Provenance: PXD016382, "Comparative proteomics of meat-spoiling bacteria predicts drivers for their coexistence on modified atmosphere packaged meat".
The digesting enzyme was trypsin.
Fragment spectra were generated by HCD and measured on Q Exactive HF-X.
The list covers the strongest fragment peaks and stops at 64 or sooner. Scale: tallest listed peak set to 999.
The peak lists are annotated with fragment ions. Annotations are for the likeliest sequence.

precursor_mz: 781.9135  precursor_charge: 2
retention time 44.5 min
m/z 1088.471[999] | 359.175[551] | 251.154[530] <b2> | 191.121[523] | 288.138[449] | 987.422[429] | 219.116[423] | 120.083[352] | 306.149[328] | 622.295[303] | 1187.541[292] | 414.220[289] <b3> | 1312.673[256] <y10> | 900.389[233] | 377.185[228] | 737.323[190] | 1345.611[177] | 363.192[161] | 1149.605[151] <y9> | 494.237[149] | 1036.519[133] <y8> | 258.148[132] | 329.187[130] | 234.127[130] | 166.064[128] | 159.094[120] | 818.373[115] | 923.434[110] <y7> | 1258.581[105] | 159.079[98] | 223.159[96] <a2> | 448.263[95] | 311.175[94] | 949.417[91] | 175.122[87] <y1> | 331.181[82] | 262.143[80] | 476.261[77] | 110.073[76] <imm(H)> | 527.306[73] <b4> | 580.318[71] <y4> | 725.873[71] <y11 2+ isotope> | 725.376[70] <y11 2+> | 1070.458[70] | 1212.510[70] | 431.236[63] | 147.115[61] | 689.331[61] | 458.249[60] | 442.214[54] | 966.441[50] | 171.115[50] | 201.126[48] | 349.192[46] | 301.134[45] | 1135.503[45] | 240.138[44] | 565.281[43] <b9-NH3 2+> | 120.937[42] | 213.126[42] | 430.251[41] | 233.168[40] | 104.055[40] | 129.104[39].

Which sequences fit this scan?
#1 LHYLINNDYIER (99%)
Probably co-isolated: AFSAVTSYDGAMTDK (2+), giving y1 = 147.115, b2 = 219.116, y2 = 262.143, b3 = 306.149, y3 = 363.192, b4 = 377.185, b5 = 476.261, y4 = 494.237, y6 = 622.295, y7 = 737.323, y8 = 900.389, y9 = 987.422, y10 = 1088.471, y11 = 1187.541, y12 = 1258.581, y13 = 1345.611